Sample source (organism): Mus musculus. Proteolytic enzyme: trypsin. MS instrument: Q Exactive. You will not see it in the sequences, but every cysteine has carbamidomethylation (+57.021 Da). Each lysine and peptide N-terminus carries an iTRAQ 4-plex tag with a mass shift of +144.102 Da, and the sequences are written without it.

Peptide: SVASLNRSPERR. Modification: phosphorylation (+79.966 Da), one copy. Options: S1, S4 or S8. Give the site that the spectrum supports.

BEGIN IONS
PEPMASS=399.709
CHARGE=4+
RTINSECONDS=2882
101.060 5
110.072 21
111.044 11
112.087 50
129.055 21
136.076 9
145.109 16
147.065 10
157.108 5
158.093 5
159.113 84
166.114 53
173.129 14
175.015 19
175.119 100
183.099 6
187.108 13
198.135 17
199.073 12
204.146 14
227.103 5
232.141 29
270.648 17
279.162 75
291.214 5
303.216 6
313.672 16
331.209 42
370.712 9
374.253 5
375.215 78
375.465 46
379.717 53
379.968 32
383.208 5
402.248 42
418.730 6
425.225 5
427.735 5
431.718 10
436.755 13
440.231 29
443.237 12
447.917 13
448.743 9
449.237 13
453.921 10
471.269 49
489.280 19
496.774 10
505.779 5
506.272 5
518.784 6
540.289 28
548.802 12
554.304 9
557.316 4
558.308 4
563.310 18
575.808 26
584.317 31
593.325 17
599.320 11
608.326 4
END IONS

It is S8, and not S4, that fits b7 2+ at 436.755 and b4 at 489.280. Agreement with b1 at 232.141, b2 at 331.209 and b3 at 402.248 is found for S8 but not for S1. The modification lies on S8, hence SVASLNRS[Phospho]PERR.

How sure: high
Matched peaks: y1 (175.12); y2 2+ (166.11); y4 (557.32); y4 2+ (279.16); b1 (232.14); b2 (331.21); b3 (402.25); b4 (489.28); b7 2+ (436.76); y1-H2O (157.11); y1-NH3 (158.09); y3-NH3 (443.24); y4-NH3 (540.29); y4-NH3 2+ (270.65); y5-H3PO4 2+ (313.67); y7-H3PO4 2+ (448.74); y9-H3PO4 2+ (548.80); b4-H2O (471.27); b10-H3PO4 2+ (584.32); a1 (204.15); a2 (303.22); a3 (374.25); prec-H3PO4 4+ (375.22); internal PE (227.10); immonium R-NH3 (112.09); whole tag (145.11); prec-H3PO4 4+ isotope (375.47)